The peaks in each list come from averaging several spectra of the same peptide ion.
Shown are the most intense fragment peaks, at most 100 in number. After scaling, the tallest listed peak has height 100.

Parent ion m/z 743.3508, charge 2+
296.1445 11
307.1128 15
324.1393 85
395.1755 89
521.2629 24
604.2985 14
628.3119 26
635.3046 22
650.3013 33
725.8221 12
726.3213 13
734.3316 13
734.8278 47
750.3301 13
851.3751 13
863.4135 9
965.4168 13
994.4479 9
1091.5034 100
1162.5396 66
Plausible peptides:
- WHAPMIDNPNYK: 99%
Modified residues: none
Chemical formula: C68H96N18O18S
Labelled peaks: 296.1445 = a2+, 324.1393 = b2+, 395.1755 = b3+, 521.2629 = y4+, 635.3046 = y5+, 650.3013 = y11++, 734.3316 = p-H2O++, 734.8278 = p-NH3++, 750.3301 = y6+, 851.3751 = b7+, 863.4135 = y7+, 965.4168 = b8+, 994.4479 = y8+, 1091.5034 = y9+, 1162.5396 = y10+

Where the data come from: Species of origin: Zea mays. Tandem mass spectra were obtained by CID.